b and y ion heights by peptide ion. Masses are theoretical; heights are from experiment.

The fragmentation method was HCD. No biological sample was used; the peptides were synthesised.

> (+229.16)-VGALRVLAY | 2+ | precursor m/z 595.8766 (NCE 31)
182.0812 25 y1
253.1183 27 y2
329.2386 49 b1
363.7448 51 b5++
366.2024 2 y3
386.2601 10 b2
413.2790 16 b6++
457.2972 30 b3
469.8211 46 b7++
505.3396 99 b8++
570.3813 18 b4
621.3719 4 y5
734.4559 9 y6
805.4930 9 y7
862.5145 100 y8
938.6348 5 b7
1009.6720 5 b8

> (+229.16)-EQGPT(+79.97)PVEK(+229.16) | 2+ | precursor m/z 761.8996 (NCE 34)
359.2128 18 b1
376.2757 22 y1
487.2714 21 b2
505.3183 14 y2
544.2928 21 b3
604.3867 2 y3
641.3456 3 b4
701.4395 100 y4
822.3596 4 b5
1036.5277 2 y7
1147.5234 3 b8

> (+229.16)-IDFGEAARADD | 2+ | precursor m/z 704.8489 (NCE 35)
320.1089 4 y3
343.2543 37 b1
458.2812 100 b2
476.2100 6 y4
545.2982 21 b8++
547.2471 9 y5
605.3496 16 b3
618.2842 35 y6
638.3302 3 b10++
662.3711 21 b4
747.3268 8 y7
791.4137 65 b5
804.3483 12 y8
862.4508 36 b6
933.4879 20 b7
951.4166 75 y9
1066.4436 33 y10

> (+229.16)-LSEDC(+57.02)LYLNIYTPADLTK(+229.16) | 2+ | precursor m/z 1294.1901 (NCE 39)
343.2543 36 b1
376.2757 58 y1
430.2863 14 b2
477.3234 38 y2
559.3289 18 b3
590.4075 80 y3
674.3558 77 b4
705.4344 20 y4
776.4716 7 y5
834.3865 46 b5
873.5243 100 y6
947.4705 65 b6
974.5720 25 y7
1110.5339 60 b7
1137.6353 27 y8
1223.6179 30 b8
1250.7194 12 y9
1337.6609 38 b9
1364.7623 9 y10
1450.7449 15 b10
1477.8463 6 y11

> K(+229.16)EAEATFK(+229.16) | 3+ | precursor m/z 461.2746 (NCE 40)
244.1575 3 b2++
262.1757 3 y2++
376.2757 100 y1
487.3078 48 b2
523.3442 42 y2
558.3448 28 b3
624.3918 19 y3
687.3875 21 b4
695.4290 7 y4
758.4246 5 b5
824.4716 3 y5

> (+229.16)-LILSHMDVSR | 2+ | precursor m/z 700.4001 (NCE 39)
175.1190 87 y1
262.1510 8 y2
343.2543 76 b1
361.2194 100 y3
397.2603 30 b5++
456.3383 53 b2
462.7805 4 b6++
476.2463 10 y4
520.2940 86 b7++
569.4224 33 b3
607.2868 9 y5
613.3442 6 b9++
656.4544 36 b4
744.3458 14 y6
793.5134 12 b5
831.3777 30 y7
944.4619 37 y8
1039.5808 20 b7
1057.5459 31 y9

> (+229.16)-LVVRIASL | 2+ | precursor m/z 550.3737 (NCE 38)
132.1019 22 y1
219.1339 79 y2
290.1711 10 y3
343.2543 58 b1
349.2498 100 b4++
403.2551 1 y4
405.7918 13 b5++
441.3103 39 b6++
442.3227 97 b2
484.8264 52 b7++
541.3911 81 b3
559.3562 9 y5
658.4246 21 y6
697.4922 3 b4
757.4930 75 y7
881.6134 3 b6

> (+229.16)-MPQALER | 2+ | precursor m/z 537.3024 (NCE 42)
175.1190 100 y1
304.1616 6 y2
357.2007 2 y6++
361.2107 60 b1
417.2456 4 y3
458.2635 3 b2
488.2827 7 y4
586.3220 39 b3
616.3413 5 y5
657.3591 45 b4
713.3940 73 y6
770.4432 9 b5
899.4858 10 b6